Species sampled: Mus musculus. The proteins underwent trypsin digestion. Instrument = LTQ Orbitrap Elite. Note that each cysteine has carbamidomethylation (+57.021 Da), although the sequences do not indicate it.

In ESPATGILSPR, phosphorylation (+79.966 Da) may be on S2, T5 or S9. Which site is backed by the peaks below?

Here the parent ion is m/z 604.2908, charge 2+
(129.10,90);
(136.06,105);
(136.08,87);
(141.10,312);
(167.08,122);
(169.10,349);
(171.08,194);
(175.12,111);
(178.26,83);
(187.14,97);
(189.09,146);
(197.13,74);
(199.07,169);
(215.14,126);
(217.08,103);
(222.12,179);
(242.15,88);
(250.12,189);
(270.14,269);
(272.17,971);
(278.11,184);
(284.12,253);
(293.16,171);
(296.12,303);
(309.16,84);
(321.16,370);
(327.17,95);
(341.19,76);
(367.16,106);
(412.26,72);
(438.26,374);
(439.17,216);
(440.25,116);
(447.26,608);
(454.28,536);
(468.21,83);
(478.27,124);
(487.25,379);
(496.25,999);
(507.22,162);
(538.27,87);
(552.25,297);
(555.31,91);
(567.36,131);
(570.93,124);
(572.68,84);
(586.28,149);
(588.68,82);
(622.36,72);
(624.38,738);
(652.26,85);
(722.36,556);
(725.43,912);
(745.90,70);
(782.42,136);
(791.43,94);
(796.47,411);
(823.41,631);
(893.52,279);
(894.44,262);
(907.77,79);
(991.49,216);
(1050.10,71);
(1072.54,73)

With the modification at S9, the peptide reads ESPATGILS(ph)PR. For y3 at 439.17, y4 at 552.25 and y6 at 722.36, S9 gives a match and placement on T5 gives none. It is S9, and not S2, that fits y9++ at 496.25, y6 at 722.36 and y7 at 823.41.

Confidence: high, 99%
Identified fragments: y9++ 496.25 | y2 272.17 | y7-H3PO4 725.43 | y6-H3PO4 624.38 | y7 823.41 | y9-H3PO4++ 447.26 | y6 722.36 | y4-H3PO4 454.28 | y8-H3PO4 796.47 | y9-H2O++ 487.25 | PA internal 169.10 | PA-CO internal 141.10 | b3-H2O 296.12 | y4 552.25 | y9-H3PO4 893.52 | PAT internal 270.14 | y8 894.44 | y9 991.49 | y3 439.17 | b2-H2O 199.07 | a2 189.09 | y5-H3PO4 567.36 | PATGI internal 440.25 | y1 175.12 | b4-H2O 367.16 | b2 217.08 | PATG internal 327.17 | precursor-H3PO4++ 555.31 | b5-H2O 468.21 | y3-H3PO4 341.19